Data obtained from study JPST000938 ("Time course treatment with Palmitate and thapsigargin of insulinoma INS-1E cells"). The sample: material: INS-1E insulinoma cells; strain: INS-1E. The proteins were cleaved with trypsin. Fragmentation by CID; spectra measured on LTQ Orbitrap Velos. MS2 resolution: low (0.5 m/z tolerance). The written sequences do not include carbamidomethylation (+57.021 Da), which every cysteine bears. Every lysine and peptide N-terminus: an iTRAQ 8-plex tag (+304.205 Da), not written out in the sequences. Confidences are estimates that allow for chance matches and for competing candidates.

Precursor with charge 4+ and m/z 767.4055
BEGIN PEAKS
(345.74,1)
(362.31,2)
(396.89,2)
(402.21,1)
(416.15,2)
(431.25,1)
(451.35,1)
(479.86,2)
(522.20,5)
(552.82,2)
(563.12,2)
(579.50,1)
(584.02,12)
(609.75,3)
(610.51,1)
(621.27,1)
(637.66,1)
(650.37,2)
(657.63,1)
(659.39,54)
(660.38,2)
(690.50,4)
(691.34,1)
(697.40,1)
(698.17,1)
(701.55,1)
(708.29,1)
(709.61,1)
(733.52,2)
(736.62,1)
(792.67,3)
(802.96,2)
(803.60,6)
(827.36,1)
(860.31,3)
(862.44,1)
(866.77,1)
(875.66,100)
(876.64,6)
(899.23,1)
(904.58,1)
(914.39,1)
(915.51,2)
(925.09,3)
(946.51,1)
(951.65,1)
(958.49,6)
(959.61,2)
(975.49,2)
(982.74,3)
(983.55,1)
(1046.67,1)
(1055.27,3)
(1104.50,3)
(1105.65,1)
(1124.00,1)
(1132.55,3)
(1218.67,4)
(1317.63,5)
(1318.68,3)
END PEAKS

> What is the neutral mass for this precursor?
With 1.00728 as the proton mass, (m/z − 1.00728) × 4 = 3065.593 Da.

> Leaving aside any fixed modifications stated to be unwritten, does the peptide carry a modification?
No, none.

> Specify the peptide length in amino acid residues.
The peptide is 22 residues long.

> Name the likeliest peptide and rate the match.
GCPALGDENVPVYKPQTLDTQR
Probability correct: 99%

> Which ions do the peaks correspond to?
y8 958.49, y12²⁺ 875.66, y12³⁺ 584.02, y13²⁺ +V 925.09, y17²⁺ 1132.55, b2 +GC 522.20, b4 +PA 690.50, b5 +L 803.60, b6 +G 860.31, b8 +DE 1104.50, b9 +N 1218.67, b10 +V 1317.63, b10²⁺ 659.39, b14²⁺ 1055.27, b4 iso1 691.34, y8 iso1 959.61, b8 iso1 1105.65, b10 iso1 1318.68

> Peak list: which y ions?
y8, y12, y13 and y17.